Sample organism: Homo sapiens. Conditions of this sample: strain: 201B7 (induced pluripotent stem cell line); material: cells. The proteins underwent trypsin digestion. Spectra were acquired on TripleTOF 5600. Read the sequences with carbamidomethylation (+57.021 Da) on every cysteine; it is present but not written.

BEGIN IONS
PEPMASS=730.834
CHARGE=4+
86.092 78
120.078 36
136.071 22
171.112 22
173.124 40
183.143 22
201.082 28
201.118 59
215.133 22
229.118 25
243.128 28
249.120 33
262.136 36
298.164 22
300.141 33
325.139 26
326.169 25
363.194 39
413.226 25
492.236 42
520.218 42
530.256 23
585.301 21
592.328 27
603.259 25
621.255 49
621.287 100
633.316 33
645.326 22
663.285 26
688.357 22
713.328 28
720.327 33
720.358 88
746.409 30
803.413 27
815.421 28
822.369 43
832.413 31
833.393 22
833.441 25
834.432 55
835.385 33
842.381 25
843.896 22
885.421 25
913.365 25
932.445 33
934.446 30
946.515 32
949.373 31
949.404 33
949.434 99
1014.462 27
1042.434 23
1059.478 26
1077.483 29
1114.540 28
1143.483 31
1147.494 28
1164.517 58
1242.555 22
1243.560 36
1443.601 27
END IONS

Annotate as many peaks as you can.
363.194: y3+ +TSR; 492.236: y4+ +E; 621.287: y5+ +E; 720.358: y6+ +V; 835.385: y7+ +D; 949.434: y8+ +N; 1077.483: y9+ +Q; 1164.517: y10+ +S; 720.327: y19+++; 663.285: b6+; 1014.462: b9+ +VHD; 1242.555: b11+ +VE; 822.369: b15++; 1059.478: y9-H2O+; 1147.494: y10-NH3+

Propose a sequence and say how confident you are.
VTAEDFVHDVEQSADISQNDVEETSR (0.99)

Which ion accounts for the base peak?
m/z 621.287 is y5+: the last 5 residues (EETSR), charge 1+.

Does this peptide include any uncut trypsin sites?
Count: 0.

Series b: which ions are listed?
b6, b9, b11 and b15.

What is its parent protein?
Zinc finger protein 462 (ZNF462, Q96JM2), residues 1543 to 1568.